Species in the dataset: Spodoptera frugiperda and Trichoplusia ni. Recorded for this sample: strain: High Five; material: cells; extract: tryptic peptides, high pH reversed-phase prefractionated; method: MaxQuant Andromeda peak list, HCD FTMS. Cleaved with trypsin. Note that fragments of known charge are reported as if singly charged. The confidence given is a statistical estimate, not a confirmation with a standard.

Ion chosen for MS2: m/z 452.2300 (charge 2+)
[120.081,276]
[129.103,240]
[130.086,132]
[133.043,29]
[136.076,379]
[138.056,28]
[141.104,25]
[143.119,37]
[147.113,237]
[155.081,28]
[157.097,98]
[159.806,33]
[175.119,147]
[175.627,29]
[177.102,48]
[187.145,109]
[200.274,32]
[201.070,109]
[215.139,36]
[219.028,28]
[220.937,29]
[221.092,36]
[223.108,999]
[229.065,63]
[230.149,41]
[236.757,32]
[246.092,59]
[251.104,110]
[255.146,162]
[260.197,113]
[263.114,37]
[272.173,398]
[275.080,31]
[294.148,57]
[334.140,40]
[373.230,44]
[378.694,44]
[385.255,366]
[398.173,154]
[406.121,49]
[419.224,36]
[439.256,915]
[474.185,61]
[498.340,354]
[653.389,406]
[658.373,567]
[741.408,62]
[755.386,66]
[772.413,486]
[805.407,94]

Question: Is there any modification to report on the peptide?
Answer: Yes, the peptide carries carbamidomethylation on C3.

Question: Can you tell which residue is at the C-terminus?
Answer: It is arginine (R).

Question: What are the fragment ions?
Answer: y1 +R 175.119, y2 +P 272.173, y3 +L 385.255, y4 +L 498.340, y5 +C[Carbamidomethyl] 658.373, y6 +N 772.413, b2 +MN 246.092, b3 +C[Carbamidomethyl] 406.121, y2-NH3 255.146, y6-NH3 755.386, b2-NH3 229.065, immonium C(cam) 133.043

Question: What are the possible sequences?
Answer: MNC[Carbamidomethyl]LLPR 0.99

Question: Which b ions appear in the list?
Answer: b2 and b3.

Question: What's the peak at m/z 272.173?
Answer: The peak at m/z 272.173 is assigned to y2, which represents the last 2 residues (PR), charge 1+.